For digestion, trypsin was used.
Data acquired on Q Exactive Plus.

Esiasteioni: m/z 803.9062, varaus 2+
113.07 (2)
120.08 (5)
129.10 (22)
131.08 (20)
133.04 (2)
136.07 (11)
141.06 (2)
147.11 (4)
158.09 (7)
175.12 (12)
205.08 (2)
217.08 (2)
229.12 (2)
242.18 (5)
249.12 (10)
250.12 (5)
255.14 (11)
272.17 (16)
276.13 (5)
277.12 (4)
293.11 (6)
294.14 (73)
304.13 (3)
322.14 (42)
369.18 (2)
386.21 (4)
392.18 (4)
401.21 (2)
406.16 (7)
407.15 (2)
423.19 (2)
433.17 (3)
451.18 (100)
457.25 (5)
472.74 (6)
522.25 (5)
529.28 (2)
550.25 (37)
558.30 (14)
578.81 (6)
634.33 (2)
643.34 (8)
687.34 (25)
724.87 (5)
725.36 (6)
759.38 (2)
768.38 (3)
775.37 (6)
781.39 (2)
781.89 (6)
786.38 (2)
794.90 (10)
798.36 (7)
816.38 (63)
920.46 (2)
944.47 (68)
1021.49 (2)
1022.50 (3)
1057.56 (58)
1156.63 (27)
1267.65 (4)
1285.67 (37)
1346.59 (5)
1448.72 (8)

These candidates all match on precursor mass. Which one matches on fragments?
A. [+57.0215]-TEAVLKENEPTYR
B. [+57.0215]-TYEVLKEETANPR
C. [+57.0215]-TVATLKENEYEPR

B

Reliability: good
Assigned peaks: 175.12 (y1+ +R) | 272.17 (y2+ +P) | 386.21 (y3+ +N) | 457.25 (y4+ +A) | 558.30 (y5+ +T) | 687.34 (y6+ +E) | 816.38 (y7+ +E) | 944.47 (y8+ +K) | 472.74 (y8++) | 1057.56 (y9+ +L) | 529.28 (y9++) | 1156.63 (y10+ +V) | 578.81 (y10++) | 1285.67 (y11+ +E) | 643.34 (y11++) | 1448.72 (y12+ +Y) | 724.87 (y12++) | 322.14 (b2+ +[+57.0215]-TY) | 451.18 (b3+ +E) | 550.25 (b4+ +V) | 920.46 (b7+ +LKE) | 158.09 (y1-NH3+) | 255.14 (y2-NH3+) | 369.18 (y3-NH3+) | 798.36 (y7-H2O+) | 1267.65 (y11-H2O+) | 634.33 (y11-H2O++) | 304.13 (b2-H2O+) | 433.17 (b3-H2O+) | 131.08 (a1+) | 294.14 (a2+) | 423.19 (a3+) | 522.25 (a4+) | 794.90 (precursor-H2O++) | 229.12 (EV internal) | 242.18 (LK internal) | 293.11 (YE internal) | 392.18 (YEV internal) | 136.07 (immonium Y)